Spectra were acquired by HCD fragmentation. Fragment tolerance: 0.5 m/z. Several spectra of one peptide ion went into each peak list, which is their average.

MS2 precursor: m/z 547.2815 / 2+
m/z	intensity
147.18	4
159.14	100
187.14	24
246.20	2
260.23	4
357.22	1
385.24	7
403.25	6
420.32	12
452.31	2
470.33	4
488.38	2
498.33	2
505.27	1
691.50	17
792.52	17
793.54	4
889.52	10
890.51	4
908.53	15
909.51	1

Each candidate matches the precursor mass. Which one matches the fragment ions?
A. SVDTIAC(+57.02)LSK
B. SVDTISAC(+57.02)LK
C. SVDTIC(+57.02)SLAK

B, i.e. SVDTISAC(+57.02)LK. The matched b and y ions number 5 for A, 7 for B and 5 for C.

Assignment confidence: confident
What each peak is:
* 147.18 = y(1)
* 159.14 = a(2)
* 187.14 = b(2)
* 260.23 = y(2)
* 385.24 = b(4)-H2O
* 420.32 = y(3)
* 488.38 = a(5)
* 498.33 = b(5)-H2O
* 691.50 = y(6)
* 792.52 = y(7)
* 793.54 = y(7) iso1
* 889.52 = y(8)-H2O